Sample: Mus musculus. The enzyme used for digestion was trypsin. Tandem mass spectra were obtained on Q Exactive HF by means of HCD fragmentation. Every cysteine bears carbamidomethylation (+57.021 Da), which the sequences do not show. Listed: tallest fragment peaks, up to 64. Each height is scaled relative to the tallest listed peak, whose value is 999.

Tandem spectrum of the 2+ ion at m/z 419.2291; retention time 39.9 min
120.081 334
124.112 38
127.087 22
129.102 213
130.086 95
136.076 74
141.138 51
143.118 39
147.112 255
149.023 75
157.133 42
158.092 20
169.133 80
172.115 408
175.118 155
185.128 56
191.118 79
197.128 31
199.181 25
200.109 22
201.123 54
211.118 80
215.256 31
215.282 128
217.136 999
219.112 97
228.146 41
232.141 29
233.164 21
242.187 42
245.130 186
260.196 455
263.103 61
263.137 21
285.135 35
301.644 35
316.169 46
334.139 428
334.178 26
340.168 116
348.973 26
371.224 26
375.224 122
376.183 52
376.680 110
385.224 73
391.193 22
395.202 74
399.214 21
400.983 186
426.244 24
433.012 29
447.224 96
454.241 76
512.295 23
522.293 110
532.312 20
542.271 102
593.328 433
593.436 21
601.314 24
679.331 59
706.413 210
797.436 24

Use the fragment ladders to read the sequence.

For the precursor at m/z 419.2291 in charge state 2+, the neutral mass is 836.444 Da.

y fragments, read from the C-terminus, starting with one water and one proton (19.018):
y1 147.112: +128.094 = K
y2 260.196: +113.084 = L/I
y3 375.224: +115.028 = D
y4 522.293: +147.069 = F
y5 593.328: +71.035 = A
y6 706.413: +113.085 = L/I
Whole peptide (MH+) minus the last y ion: 131.04 = M

The b ions, taken from the N-terminus, build up from a proton (1.007):
b2 245.130: +244.123 = a gap, perhaps F + P, or L/I + M
b3 316.169: +71.039 = A

For the matched peptide, MLAFDLK, the calculated mass is 836.447 Da. The steps do not tell L from I, so the letters chosen there are not shown by the ladders.

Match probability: 0.99
Ions assigned:
y1 147.112
y2 260.196
y3 375.224
y4 522.293
y5 593.328
y6 706.413
b2 245.130
b3 316.169
y1-H2O 129.102
y1-NH3 130.086
y2-H2O 242.187
a2 217.136
internal LA-CO 157.133
internal LA 185.128
internal AF-CO 191.118
internal AF 219.112
internal FD 263.103
internal AFD 334.139
internal FDL 376.183
internal LAFD 447.224
imm. F 120.081